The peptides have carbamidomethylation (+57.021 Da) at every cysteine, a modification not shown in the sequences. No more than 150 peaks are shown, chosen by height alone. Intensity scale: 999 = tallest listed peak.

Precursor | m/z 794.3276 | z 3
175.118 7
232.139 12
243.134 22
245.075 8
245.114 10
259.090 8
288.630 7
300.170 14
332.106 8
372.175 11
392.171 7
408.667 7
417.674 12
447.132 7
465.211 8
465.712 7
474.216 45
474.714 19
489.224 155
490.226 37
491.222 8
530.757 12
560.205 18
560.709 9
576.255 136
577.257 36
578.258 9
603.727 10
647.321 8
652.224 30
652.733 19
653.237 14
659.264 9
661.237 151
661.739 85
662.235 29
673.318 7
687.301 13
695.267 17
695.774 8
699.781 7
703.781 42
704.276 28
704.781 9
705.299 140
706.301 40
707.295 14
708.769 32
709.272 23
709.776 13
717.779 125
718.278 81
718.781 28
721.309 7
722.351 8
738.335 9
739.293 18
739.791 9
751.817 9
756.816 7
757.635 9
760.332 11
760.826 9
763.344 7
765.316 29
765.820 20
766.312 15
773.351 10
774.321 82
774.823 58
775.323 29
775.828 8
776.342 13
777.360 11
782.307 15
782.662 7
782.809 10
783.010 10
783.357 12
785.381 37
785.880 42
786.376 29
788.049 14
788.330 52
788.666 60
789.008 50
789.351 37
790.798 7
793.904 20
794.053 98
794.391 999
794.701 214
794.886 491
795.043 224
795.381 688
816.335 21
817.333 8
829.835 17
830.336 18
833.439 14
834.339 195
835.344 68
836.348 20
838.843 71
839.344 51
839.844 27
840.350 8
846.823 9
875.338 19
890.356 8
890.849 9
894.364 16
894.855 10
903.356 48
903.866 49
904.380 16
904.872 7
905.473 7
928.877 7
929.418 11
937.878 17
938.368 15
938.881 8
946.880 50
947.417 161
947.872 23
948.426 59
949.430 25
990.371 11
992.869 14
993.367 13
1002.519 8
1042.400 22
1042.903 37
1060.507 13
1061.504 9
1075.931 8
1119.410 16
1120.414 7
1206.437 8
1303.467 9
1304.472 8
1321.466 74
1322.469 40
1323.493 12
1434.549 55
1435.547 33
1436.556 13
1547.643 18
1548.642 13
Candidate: EREDESEDESDILEESPCGR
Match probability: 0.99
Calculated monoisotopic mass: 2379.9609 Da
Error: +0.0 ppm
Fragment assignments:
175.12  y1
232.14  y2
392.17  y3
489.22  y4
245.11  y4 2+
576.26  y5
288.63  y5 2+
705.30  y6
834.34  y7
417.67  y7 2+
947.42  y8
474.22  y8 2+
1060.51  y9
530.76  y9 2+
659.26  b5
875.34  b7
990.37  b8
1119.41  b9
560.21  b9 2+
1206.44  b10
603.73  b10 2+
1321.47  b11
661.24  b11 2+
1434.55  b12
717.78  b12 2+
1547.64  b13
774.32  b13 2+
838.84  b14 2+
903.36  b15 2+
946.88  b16 2+
816.34  y7-H2O
408.67  y7-H2O 2+
929.42  y8-H2O
465.21  y8-H2O 2+
687.30  y12-H2O 2+
652.22  b11-H2O 2+
708.77  b12-H2O 2+
765.32  b13-H2O 2+
829.84  b14-H2O 2+
894.36  b15-H2O 2+
894.86  b15-NH3 2+
937.88  b16-H2O 2+
938.37  b16-NH3 2+
788.33  parent-H2O 3+
243.13  LE internal
245.08  ED internal
259.09  EE internal
332.11  DES internal
372.18  LEE internal
447.13  DESD internal
465.71  y8-H2O 2+ iso1
474.71  y8 2+ iso1
490.23  y4 iso1
560.71  b9 2+ iso1
577.26  y5 iso1
578.26  y5 iso2
661.74  b11 2+ iso1
662.24  b11 2+ iso2
706.30  y6 iso1
709.27  b12-H2O 2+ iso1
709.78  b12-H2O 2+ iso2
718.28  b12 2+ iso1
718.78  b12 2+ iso2
765.82  b13-H2O 2+ iso1
774.82  b13 2+ iso1
775.32  b13 2+ iso2
775.83  b13 2+ iso3
788.67  parent-H2O 3+ iso1
817.33  y7-H2O iso1
830.34  b14-H2O 2+ iso1
835.34  y7 iso1
836.35  y7 iso2
839.34  b14 2+ iso1
839.84  b14 2+ iso2
840.35  b14 2+ iso3
948.43  y8 iso1
949.43  y8 iso2
1061.50  y9 iso1
1120.41  b9 iso1
1322.47  b11 iso1
1435.55  b12 iso1
1436.56  b12 iso2
1548.64  b13 iso1

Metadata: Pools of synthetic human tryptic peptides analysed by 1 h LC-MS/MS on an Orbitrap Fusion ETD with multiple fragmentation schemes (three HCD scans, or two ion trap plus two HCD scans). Fragmented by HCD. The peptides are synthetic standards.